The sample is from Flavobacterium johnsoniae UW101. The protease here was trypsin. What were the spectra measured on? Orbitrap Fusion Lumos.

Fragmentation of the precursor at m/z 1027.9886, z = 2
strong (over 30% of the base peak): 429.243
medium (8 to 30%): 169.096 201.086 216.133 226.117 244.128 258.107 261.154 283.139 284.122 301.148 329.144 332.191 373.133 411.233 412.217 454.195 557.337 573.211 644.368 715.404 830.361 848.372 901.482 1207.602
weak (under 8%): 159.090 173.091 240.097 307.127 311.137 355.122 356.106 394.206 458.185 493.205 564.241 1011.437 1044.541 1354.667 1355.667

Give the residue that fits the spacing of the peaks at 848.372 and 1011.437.
The gap amounts to 163.065; the matching residue is tyrosine (Y) at residue mass 163.063.

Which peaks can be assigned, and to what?
y2 = 261.15 | y3 = 332.19 | y4 = 429.24 | y5 = 557.34 | y6 = 644.37 | y7 = 715.40 | y8 = 901.48 | y9 = 1044.54 | y10 = 1207.60 | y11 = 1354.67 | b2 = 201.09 | b3 = 329.14 | b4 = 458.19 | b5 = 573.21 | b7 = 848.37 | b8 = 1011.44 | y2-NH3 = 244.13 | y4-H2O = 411.23 | y4-NH3 = 412.22 | b3-H2O = 311.14 | b7-H2O = 830.36 | a2 = 173.09 | a3 = 301.15 | int(PA) = 169.10 | int(SK) = 216.13 | int(EQ-H2O) = 240.10 | int(EQ) = 258.11 | int(PAN) = 283.14 | int(YE[Methyl]) = 307.13 | int(QED-H2O) = 355.12 | int(QED) = 373.13 | int(FYE[Methyl]) = 454.20 | int(YE[Methyl]W) = 493.21 | int(YE[Methyl]WA) = 564.24 | Imm-W = 159.09 | y11 13C = 1355.67

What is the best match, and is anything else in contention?
  AEQEDKFYE[Methyl]WASKPANK: probable

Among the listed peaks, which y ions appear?
y2, y3, y4, y5, y6, y7, y8, y9, y10 and y11.